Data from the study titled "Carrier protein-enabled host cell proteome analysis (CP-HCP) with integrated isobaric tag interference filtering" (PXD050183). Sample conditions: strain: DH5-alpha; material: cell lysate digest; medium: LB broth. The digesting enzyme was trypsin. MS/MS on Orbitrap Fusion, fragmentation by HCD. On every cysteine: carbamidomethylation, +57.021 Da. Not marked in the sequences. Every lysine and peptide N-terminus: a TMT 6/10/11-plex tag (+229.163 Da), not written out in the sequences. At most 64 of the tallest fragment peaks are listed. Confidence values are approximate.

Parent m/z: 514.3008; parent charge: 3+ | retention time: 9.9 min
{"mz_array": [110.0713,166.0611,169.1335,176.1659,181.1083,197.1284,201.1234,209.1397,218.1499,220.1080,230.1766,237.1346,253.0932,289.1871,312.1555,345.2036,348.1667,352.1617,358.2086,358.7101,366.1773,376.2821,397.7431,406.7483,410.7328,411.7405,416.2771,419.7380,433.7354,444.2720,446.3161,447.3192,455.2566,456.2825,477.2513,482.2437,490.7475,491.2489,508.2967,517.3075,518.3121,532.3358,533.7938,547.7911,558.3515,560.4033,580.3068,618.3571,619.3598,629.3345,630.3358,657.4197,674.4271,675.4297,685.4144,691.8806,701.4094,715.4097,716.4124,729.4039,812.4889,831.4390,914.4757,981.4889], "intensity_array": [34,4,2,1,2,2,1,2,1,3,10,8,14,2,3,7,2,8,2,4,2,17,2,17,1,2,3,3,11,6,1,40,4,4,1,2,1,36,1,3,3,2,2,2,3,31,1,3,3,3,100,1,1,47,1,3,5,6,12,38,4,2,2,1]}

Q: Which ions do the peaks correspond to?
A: {"110.0713": "immonium H", "209.1397": "int(VH-CO)", "237.1346": "int(VH)", "253.0932": "int(HD)", "345.2036": "b1", "352.1617": "int(DVH)", "366.1773": "int(HDI)", "376.2821": "y1", "397.7431": "y5-H2O^2", "406.7483": "y5^2", "416.2771": "a2", "433.7354": "b6^2", "444.2720": "b2", "447.3192": "y2", "456.2825": "y6^2", "482.2437": "b7-H2O^2", "491.2489": "b7^2", "508.2967": "prec-H2O^3", "547.7911": "b8^2", "560.4033": "y3", "630.3358": "b4", "657.4197": "y4-H2O", "675.4297": "y4", "701.4094": "a5", "729.4039": "b5", "812.4889": "y5", "981.4889": "b7"}

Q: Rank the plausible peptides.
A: DVADVHDIAK 99%

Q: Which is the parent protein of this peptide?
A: Flavodoxin 1 (fldA, P61951), residues 29 to 38.

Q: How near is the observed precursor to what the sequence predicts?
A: m/z calculated: 514.2960. Resulting error: +9.3 ppm.

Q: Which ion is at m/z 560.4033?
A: At m/z 560.4033: y3, corresponding to the last 3 residues (IAK), charge 1+.

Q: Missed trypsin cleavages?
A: Zero missed sites.